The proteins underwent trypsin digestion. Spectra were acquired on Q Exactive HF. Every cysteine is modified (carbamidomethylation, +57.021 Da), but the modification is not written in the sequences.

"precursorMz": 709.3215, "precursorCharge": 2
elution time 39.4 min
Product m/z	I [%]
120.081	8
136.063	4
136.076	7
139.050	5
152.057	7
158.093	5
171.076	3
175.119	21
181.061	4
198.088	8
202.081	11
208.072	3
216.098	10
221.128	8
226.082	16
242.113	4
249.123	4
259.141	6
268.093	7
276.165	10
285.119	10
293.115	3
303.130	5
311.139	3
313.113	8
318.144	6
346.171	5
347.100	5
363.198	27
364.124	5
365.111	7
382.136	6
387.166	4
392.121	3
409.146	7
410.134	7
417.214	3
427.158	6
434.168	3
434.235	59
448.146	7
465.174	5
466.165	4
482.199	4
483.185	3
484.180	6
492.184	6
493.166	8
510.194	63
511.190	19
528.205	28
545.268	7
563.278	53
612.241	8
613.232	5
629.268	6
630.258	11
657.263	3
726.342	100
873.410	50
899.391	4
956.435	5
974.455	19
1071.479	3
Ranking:
  QNSNTFYEASTR, high
Elemental formula: C59H88N18O23 | Theoretical neutral mass: 1416.6270 Da | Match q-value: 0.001 | Organism: Planoprotostelium fungivorum | Measured neutral mass: 1416.628 Da | Cleavage: one end was not made by the enzyme
Fragment annotation: {"imm(F)": 120.08, "imm(Y)": 136.08, "y(1)-NH3": 158.09, "y(1)": 175.12, "NT-H2O internal": 198.09, "NS internal": 202.08, "NT internal": 216.10, "TF-CO internal": 221.13, "b(2)-NH3": 226.08, "TF internal": 249.12, "y(2)-NH3": 259.14, "y(2)": 276.17, "SNT-H2O internal": 285.12, "YE internal": 293.12, "SNT internal": 303.13, "FY internal": 311.14, "b(3)-NH3": 313.11, "y(3)-NH3": 346.17, "y(3)": 363.20, "y(4)-NH3": 417.21, "b(4)-NH3": 427.16, "y(4)": 434.24, "b(5)-NH3": 528.21, "y(5)-H2O": 545.27, "y(5)": 563.28, "y(6)": 726.34, "y(7)": 873.41, "y(8)": 974.46, "y(9)-NH3": 1071.48}